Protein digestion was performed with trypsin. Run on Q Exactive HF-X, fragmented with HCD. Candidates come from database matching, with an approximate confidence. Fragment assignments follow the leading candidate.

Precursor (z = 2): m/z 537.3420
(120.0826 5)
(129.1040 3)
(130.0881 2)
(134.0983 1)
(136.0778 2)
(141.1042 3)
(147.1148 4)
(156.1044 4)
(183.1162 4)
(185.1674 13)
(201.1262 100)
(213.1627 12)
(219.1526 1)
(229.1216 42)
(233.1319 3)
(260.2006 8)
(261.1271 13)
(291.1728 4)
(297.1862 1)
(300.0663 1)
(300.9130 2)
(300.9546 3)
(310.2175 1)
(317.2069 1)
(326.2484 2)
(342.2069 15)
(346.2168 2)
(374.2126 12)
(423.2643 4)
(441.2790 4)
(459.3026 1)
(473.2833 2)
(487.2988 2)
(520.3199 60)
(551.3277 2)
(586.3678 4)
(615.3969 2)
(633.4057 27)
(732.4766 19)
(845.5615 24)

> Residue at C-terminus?
K (lysine).

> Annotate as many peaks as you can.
[(147.1148, "y1+"), (260.2006, "y2+"), (423.2643, "y3+"), (520.3199, "y4+"), (633.4057, "y5+"), (317.2069, "y5++"), (732.4766, "y6+"), (845.5615, "y7+"), (229.1216, "b2+"), (342.2069, "b3+"), (441.2790, "b4+"), (129.1040, "y1-H2O+"), (130.0881, "y1-NH3+"), (201.1262, "a2+"), (185.1674, "int(LV-CO)"), (213.1627, "int(LV)"), (233.1319, "int(PY-CO)"), (261.1271, "int(PY)"), (310.2175, "int(VIP)"), (326.2484, "int(ILV)"), (374.2126, "int(IPY)"), (473.2833, "int(VIPY)"), (487.2988, "int(IPYI)"), (136.0778, "immonium Y")]

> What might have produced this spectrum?
DILVIPYIK
How sure: 0.99
Next best: none

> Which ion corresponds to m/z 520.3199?
mz=520.3199; ion=y4+; description=the last 4 residues (PYIK), charge 1+

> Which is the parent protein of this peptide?
Putative 8-oxo-dGTP diphosphatase YtkD (BTBSAS_180041, A0A2X0QIJ6, Brochothrix thermosphacta), residues 27 to 35 (other genes whose proteins hold it: 1).